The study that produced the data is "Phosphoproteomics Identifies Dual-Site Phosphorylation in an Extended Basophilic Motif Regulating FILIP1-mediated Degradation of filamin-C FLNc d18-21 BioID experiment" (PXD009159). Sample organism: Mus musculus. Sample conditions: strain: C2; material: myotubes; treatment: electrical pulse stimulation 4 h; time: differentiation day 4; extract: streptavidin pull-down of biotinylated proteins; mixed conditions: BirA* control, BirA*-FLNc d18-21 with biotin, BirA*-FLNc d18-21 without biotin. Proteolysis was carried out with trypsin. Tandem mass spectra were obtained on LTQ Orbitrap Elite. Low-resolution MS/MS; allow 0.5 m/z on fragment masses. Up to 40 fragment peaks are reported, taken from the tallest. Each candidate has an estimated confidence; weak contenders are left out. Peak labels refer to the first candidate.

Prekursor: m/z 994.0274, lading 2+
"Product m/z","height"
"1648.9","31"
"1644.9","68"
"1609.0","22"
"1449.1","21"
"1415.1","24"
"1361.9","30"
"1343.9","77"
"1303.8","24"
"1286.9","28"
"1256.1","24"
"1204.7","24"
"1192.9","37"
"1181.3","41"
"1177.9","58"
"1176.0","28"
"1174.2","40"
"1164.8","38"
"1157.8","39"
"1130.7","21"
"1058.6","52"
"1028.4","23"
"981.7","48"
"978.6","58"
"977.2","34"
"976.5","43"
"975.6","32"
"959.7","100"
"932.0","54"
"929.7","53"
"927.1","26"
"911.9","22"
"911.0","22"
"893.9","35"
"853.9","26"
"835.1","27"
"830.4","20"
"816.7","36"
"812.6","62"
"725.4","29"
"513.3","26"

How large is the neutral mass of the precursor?
Applying (m/z − 1.00728) × 2 yields 1986.040 Da.

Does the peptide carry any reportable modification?
Yes, this peptide has a heavy SILAC label on K20.

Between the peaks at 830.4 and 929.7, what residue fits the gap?
A gap of 99.3 fits valine (V), residue mass 99.1.

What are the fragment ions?
- y(5), 513.3
- y(7), 725.4
- y(8), 812.6
- b(9), 830.4
- b(10), 929.7
- y(9), 959.7
- b(11), 1028.4
- y(10), 1058.6
- y(11), 1157.8
- y(12), 1286.9
- y(13), 1343.9
- b(14), 1361.9
- y(14), 1415.1
- b(17), 1644.9

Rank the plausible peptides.
DAALSDAGEVVFSVLGLTSK(+8.01) - 99%

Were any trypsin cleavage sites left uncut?
There are none.

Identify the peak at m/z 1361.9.
The ion b(14) accounts for m/z 1361.9: the first 14 residues (DAALSDAGEVVFSV), charge 1+.

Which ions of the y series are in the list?
y5, y7, y8, y9, y10, y11, y12, y13 and y14.